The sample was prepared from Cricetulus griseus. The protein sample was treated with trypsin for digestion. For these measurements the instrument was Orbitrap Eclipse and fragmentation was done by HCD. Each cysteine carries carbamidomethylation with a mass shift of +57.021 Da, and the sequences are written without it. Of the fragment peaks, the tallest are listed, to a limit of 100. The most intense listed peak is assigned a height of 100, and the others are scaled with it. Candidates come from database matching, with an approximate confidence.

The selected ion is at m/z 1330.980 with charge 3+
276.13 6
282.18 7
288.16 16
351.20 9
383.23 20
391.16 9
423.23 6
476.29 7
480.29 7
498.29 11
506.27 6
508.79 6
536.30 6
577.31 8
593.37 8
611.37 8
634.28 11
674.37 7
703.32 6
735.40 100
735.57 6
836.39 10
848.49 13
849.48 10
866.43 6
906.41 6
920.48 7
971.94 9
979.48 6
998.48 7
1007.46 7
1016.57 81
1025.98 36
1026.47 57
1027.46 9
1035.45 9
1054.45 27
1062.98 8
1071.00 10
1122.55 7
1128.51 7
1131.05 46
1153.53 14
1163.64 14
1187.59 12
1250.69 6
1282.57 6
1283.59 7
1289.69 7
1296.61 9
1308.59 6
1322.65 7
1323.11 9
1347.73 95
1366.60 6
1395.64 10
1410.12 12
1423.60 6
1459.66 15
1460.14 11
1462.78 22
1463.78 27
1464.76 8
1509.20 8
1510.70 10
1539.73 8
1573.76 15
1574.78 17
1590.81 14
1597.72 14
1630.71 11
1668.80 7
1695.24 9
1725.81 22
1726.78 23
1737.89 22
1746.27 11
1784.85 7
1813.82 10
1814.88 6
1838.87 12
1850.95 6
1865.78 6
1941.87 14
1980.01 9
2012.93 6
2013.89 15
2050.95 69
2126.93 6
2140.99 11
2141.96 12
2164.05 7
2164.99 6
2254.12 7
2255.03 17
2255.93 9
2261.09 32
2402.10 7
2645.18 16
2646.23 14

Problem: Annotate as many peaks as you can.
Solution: 351.20 = y3; 735.40 = y7; 848.49 = y8; 1016.57 = y10; 508.79 = y10 2+; 1163.64 = y11; 1250.69 = y12; 1347.73 = y13; 674.37 = y13 2+; 1462.78 = y14; 1590.81 = y15; 1737.89 = y16; 1850.95 = y17; 634.28 = b5; 1296.61 = b10; 1539.73 = b12; 1941.87 = b15; 2012.93 = b16; 1035.45 = b17 2+; 2140.99 = b18; 1071.00 = b18 2+; 1573.76 = y15-NH3; 1026.47 = b17-H2O 2+; 1668.80 = b29-NH3 2+; 282.18 = internal PAL; 288.16 = internal SSL; 1463.78 = y14 13C

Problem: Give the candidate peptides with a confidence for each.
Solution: YLNQDYETLRNECLEAGALFQDPSFPALPSSLGFK (99%)

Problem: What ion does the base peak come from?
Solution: The peak at m/z 735.40 belongs to y7, i.e. the last 7 residues (PSSLGFK), charge 1+.

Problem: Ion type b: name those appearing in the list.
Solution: b5, b10, b12, b15, b16, b17 and b18.

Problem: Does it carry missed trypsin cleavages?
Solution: The chain stayed uncut after R10, which makes 1.

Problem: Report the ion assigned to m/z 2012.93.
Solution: Identity of m/z 2012.93: b16 - the first 16 residues (YLNQDYETLRNECLEA), charge 1+.